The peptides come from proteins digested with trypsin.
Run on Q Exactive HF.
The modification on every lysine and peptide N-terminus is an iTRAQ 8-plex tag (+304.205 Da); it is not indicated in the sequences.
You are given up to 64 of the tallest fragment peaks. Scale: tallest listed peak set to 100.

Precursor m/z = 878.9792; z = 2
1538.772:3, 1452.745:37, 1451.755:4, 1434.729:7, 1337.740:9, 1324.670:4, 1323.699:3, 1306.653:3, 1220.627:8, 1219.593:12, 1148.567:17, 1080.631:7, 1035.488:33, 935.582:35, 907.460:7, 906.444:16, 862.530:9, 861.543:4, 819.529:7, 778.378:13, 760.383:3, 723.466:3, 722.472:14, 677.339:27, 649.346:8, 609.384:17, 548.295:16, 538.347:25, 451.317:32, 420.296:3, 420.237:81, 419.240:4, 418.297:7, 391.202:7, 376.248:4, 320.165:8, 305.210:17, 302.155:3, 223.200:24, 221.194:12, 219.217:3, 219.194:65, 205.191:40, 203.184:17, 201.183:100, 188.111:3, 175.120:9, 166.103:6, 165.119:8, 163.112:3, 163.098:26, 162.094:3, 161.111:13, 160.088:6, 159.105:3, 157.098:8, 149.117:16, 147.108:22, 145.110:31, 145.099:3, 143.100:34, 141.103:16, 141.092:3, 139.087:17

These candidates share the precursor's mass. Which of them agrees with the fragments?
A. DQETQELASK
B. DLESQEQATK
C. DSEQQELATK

Answer: A
Per candidate, the matched b and y ions number 14 for A, 5 for B and 4 for C.

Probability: 99%
Peak assignments:
305.210	whole tag
420.237	b1
451.317	y1
538.347	y2
548.295	b2
609.384	y3
649.346	a3
677.339	b3
722.472	y4
760.383	b4-H2O
778.378	b4
906.444	b5
1035.488	b6
1080.631	y7
1148.567	b7
1219.593	b8
1306.653	b9